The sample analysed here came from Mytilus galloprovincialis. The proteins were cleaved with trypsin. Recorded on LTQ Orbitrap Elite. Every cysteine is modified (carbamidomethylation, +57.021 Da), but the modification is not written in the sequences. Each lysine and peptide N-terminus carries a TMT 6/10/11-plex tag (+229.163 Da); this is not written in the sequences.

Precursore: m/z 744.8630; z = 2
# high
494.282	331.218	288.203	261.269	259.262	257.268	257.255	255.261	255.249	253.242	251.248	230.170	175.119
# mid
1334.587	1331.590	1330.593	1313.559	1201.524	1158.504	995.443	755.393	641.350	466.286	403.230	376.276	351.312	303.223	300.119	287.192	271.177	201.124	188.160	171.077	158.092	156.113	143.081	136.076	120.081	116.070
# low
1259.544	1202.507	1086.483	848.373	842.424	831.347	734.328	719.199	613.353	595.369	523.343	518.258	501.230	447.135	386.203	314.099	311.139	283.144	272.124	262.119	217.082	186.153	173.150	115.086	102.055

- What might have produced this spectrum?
  TYFNSEDDLR (99%)

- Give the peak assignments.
  175.119 (y1), 288.203 (y2), 403.230 (y3), 518.258 (y4), 734.328 (y6), 848.373 (y7), 995.443 (y8), 1158.504 (y9), 331.218 (b1), 494.282 (b2), 641.350 (b3), 755.393 (b4), 842.424 (b5), 1201.524 (b8), 158.092 (y1-17), 271.177 (y2-17), 386.203 (y3-17), 501.230 (y4-17), 831.347 (y7-17), 303.223 (a1), 466.286 (a2), 613.353 (a3), 217.082 (internal SE), 262.119 (internal FN), 283.144 (internal YF-28), 311.139 (internal YF), 447.135 (internal SEDD), 102.055 (immonium E), 120.081 (immonium F), 136.076 (immonium Y), 230.170 (intact tag)

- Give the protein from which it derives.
  Prenylcysteine oxidase / farnesylcysteine lyase (MGAL_10B029304, A0A8B6ET55), residues 401 to 410.

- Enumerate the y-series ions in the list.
  y1, y2, y3, y4, y6, y7, y8 and y9.